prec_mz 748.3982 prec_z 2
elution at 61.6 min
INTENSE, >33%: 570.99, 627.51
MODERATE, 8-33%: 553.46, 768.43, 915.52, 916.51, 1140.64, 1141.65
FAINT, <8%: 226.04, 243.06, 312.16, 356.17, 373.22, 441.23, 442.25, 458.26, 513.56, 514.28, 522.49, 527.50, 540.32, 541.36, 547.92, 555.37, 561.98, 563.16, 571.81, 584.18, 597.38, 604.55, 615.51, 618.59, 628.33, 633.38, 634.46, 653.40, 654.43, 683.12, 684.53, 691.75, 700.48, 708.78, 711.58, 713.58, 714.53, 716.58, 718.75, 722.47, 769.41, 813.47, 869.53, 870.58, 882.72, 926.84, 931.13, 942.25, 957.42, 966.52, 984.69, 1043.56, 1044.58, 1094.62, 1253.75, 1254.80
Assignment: IELPQFS(fo)IVEHR
Probability correct: 0.90
PTMs: formylation on S7
Elemental formula: C68H106N18O20
Theoretical neutral mass: 1494.7831 Da
Share of listed intensity explained: 73%
Bond coverage: 9 of 11
Peaks accounted for:
- b(2), 243.06
- y(2), 312.16
- b(3), 356.17
- y(3), 441.23
- y(3) isotope, 442.25
- y(4), 540.32
- y(4) isotope, 541.36
- a(5), 553.46
- y(9)(2+), 570.99
- y(10)(2+), 627.51
- y(5), 653.40
- y(6), 768.43
- y(6) isotope, 769.41
- y(7), 915.52
- y(7) isotope, 916.51
- y(8), 1043.56
- y(8) isotope, 1044.58
- y(9), 1140.64
- y(9) isotope, 1141.65
- y(10), 1253.75
- y(10) isotope, 1254.80

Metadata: The study's record names Mus musculus and Rattus norvegicus. Sample details: material: brain membrane fraction; treatment: affinity purification with anti-GBRA1; method: Orbitrap Elite, CID top10. The peptides result from digestion with trypsin. Fragment tolerance: 0.5 m/z.